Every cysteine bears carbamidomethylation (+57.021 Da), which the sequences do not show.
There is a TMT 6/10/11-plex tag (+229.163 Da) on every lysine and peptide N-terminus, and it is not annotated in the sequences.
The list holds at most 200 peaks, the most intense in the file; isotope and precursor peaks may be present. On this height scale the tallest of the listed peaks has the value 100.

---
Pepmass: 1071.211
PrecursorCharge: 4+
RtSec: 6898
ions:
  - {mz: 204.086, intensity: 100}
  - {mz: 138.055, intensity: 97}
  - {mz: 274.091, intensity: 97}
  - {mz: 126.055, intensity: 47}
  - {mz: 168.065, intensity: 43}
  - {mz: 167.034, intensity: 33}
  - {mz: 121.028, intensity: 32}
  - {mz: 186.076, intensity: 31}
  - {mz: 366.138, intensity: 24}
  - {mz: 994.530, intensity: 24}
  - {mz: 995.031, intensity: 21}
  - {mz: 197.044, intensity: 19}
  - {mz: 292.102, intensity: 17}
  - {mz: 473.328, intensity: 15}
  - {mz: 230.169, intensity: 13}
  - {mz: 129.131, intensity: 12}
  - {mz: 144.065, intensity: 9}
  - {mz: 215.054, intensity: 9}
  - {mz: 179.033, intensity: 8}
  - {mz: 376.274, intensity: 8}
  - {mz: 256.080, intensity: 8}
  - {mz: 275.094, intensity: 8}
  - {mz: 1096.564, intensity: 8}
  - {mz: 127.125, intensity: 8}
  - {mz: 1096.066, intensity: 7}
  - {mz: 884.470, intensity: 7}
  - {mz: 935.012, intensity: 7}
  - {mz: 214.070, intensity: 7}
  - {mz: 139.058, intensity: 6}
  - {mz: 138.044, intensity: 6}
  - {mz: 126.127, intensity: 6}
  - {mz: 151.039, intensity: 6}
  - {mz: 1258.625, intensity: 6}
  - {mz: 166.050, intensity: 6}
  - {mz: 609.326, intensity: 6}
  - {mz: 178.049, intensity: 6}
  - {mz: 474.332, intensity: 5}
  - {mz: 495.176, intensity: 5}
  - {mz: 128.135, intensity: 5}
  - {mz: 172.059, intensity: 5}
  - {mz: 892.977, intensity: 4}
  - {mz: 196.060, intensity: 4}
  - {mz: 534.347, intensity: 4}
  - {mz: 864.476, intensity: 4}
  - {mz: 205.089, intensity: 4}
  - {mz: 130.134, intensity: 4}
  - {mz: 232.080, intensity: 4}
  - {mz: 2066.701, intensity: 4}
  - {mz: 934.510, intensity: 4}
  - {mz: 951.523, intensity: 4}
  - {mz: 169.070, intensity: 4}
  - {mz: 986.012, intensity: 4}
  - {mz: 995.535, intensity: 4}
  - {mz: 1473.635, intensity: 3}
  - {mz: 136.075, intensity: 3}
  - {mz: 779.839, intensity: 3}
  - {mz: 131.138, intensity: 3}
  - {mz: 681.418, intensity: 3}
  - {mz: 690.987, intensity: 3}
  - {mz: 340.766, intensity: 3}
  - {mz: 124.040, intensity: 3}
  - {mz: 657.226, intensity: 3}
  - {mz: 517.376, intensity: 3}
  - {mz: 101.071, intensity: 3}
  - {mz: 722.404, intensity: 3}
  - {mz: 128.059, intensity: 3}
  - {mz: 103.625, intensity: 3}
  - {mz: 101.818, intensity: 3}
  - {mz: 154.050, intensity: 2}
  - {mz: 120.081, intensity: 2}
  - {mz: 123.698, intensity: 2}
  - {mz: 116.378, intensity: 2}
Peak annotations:
376.274  y1 +K
534.347  y3 +GT
609.326  b3 +TFM
722.404  b4 +L
864.476  b6 +AA
951.523  b7 +S
138.055  ox HexNAc fragment
144.065  ox HexNAc fragment
168.065  ox HexNAc-2H2O
186.076  ox HexNAc-H2O
204.086  ox HexNAc
274.091  ox NeuAc-H2O
292.102  ox NeuAc
366.138  ox HexHexNAc
657.226  ox HexHexNAcNeuAc
892.977  Y0²⁺
994.530  Y1²⁺
1096.066  Y2²⁺
120.081  Imm-F
230.169  whole tag
126.127  reporter ion
127.125  reporter ion
128.135  reporter ion
129.131  reporter ion
130.134  reporter ion
131.138  reporter ion
139.058  ox HexNAc fragment 13C
169.070  ox HexNAc-2H2O 13C
205.089  ox HexNAc 13C
275.094  ox NeuAc-H2O 13C
995.031  Y1²⁺ 13C
995.535  Y1²⁺ 13C2
1096.564  Y2²⁺ 13C
Ranked matches:
- TFMLAASWN[Glycan:HexNAc4Hex5NeuAc3]GTK as its M+1 isotope: 90%
PTMs: an N-glycan of composition HexNAc4Hex5NeuAc3 on N9 | Measured neutral mass: 4280.815 Da (M+1 peak) | Order taken from the database: T1-M3, W8-N9, G10-T11

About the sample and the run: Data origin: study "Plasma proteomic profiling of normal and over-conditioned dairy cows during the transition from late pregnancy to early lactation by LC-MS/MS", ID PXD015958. Sample origin: Bos taurus. Sample details: strain: Holstein; material: blood plasma. Digest: trypsin. Measurements were performed with Q Exactive Plus as the instrument.